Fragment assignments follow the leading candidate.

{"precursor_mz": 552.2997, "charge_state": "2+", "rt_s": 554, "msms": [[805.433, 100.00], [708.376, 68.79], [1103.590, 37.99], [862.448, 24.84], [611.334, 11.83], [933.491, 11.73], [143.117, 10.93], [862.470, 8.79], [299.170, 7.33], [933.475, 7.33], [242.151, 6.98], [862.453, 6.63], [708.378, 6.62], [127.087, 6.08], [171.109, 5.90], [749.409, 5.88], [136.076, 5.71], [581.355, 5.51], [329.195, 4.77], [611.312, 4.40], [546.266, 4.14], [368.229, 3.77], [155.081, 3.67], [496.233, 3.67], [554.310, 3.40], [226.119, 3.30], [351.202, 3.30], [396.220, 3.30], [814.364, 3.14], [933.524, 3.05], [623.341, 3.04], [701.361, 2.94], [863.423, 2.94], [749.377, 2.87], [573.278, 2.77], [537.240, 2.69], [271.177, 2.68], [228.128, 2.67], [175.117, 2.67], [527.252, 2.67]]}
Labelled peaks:
175.12  y1 +R
329.20  y3 +GP
554.31  y5 +PQ
611.33  y6 +G
708.38  y7 +P
805.43  y8 +P
862.45  y9 +G
933.49  y10 +A
242.15  b3 +GLA
299.17  b4 +G
396.22  b5 +P
143.12  a2
271.18  a4
368.23  a5
1103.59  prec
127.09  internal-GP-CO
155.08  internal-GP
226.12  internal-PQ
Peptide: GLAGPPGPQGPR [firm]
Modified residues: none
Theoretical neutral mass: 1102.5883 Da
Precursor mass error: -3.2 ppm
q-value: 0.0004
Precursor neutral mass: 1102.585 Da

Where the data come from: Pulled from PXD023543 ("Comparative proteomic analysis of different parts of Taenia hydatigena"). Source species: Taenia hydatigena. The proteins underwent trypsin digestion. The peptides were measured on TripleTOF 5600.